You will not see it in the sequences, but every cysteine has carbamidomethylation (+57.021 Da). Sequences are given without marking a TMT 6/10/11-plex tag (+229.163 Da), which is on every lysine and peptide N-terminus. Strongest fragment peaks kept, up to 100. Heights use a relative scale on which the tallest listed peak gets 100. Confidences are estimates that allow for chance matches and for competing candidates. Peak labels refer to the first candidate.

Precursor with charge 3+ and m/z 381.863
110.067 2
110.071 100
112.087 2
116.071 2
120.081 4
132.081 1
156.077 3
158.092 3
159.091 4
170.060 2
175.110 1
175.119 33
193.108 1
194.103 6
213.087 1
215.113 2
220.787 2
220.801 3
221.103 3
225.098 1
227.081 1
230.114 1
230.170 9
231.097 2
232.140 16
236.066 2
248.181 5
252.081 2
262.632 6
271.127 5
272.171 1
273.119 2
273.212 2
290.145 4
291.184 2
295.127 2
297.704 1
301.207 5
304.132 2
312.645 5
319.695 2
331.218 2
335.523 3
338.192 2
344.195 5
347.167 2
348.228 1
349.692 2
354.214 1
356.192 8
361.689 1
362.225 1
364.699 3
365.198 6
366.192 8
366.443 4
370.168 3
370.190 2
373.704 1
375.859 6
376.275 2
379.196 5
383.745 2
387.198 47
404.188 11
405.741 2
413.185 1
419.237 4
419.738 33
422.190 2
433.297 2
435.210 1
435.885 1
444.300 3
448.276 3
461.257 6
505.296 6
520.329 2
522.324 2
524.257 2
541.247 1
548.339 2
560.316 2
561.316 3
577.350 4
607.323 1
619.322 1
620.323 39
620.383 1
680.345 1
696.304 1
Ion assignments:
175.119,y1
290.145,y2
387.198,y3
194.103,y3(2+)
524.257,y4
262.632,y4(2+)
696.304,y6
422.190,y7(2+)
301.207,b1
448.276,b2
505.296,b3
620.323,b4
379.196,b5(2+)
158.092,y1-NH3
273.119,y2-NH3
370.168,y3-NH3
413.185,y7-H2O(2+)
370.190,b5-H2O(2+)
273.212,a1
375.859,p-H2O(3+)
213.087,PD internal
110.071,imm(H)
112.087,imm(R-NH3)
120.081,imm(F)
230.170,intact tag
Best candidate: AFGDHPDR
Certainty: very high
Next best: none in contention
Modified residues: only the fixed ones | Elemental formula: C47[13C]4H75N14[15N]O15 | Calculated monoisotopic mass: 1142.5672 Da | Explained intensity: 58% | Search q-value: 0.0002 | Organism: Oceanidesulfovibrio marinus

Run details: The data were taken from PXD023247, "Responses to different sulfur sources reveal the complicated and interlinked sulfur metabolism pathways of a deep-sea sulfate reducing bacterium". Organism: Oceanidesulfovibrio marinus. Enzyme used for proteolysis: trypsin. Precursors were fragmented using HCD; instrument: Q Exactive Plus.